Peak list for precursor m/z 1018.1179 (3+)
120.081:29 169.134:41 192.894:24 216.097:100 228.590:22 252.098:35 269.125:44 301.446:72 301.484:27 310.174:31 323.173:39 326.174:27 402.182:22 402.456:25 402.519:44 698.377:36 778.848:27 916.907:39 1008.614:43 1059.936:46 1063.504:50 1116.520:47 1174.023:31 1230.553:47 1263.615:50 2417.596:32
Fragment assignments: 120.081 is immonium F | 778.848 is y12++ | 916.907 is y14++ | 1059.936 is y17++ | 1116.520 is y18++ | 1174.023 is y19++ | 1230.553 is y20++
Plausible peptides:
1. GDC[Carbamidomethyl]FILDLGNDIYQWC[Carbamidomethyl]GSNSNRYER [90%]
Theoretical neutral mass: 3051.3240 Da
Precursor mass error: +2.6 ppm
Bond coverage: 6 of 24
Order not fixed by the main ion series: G1-I5, G9-D11, I12-Y13, Q14-R25

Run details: Source organism: Sus scrofa domesticus. Peptides were produced with trypsin as the protease. Instrument and fragmentation method: Q Exactive HF, HCD.